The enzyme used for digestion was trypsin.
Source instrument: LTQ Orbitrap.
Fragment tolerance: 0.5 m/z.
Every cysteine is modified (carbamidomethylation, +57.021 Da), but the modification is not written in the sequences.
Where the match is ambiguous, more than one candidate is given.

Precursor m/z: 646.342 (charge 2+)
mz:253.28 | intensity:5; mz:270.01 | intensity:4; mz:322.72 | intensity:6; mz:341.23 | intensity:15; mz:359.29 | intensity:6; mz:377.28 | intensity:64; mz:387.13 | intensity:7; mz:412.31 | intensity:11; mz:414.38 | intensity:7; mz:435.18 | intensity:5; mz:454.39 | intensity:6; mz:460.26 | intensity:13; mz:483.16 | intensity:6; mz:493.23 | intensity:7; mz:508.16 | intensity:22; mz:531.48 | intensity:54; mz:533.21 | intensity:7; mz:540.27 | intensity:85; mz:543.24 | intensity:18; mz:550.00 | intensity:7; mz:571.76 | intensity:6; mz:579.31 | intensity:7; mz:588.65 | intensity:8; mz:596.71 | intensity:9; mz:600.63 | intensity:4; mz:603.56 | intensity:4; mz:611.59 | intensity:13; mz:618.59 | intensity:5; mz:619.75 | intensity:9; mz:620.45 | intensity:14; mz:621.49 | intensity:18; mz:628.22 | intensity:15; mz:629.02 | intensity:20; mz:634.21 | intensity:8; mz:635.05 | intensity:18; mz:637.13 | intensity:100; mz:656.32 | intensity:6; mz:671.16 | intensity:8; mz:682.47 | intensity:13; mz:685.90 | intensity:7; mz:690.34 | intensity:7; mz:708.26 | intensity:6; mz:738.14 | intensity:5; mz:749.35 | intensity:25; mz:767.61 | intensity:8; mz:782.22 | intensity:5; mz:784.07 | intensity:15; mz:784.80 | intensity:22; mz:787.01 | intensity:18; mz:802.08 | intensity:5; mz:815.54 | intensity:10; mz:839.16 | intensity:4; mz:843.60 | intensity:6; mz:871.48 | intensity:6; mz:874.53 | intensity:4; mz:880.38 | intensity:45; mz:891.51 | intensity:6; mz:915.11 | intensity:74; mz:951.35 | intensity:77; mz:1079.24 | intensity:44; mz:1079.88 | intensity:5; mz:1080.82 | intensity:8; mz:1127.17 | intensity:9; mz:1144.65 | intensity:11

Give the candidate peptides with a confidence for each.
#1 VLQAMQLMTEK - confident

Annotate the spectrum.
ion	m/z
y3	377.28
y4	508.16
y5	621.49
y6	749.35
y7	880.38
y8	951.35
y9	1079.24
y9(2+)	540.27
y10(2+)	596.71
b3	341.23
b4	412.31
b5	543.24
b6	671.16
y3-H2O	359.29
p-H2O(2+)	637.13

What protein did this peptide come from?
CBS domain-containing protein (OsJ_12490, B9FBP6), residues 812 to 822 (not unique: other genes encoding it, 3).

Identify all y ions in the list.
y3, y4, y5, y6, y7, y8, y9 and y10.

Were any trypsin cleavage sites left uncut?
Zero missed sites.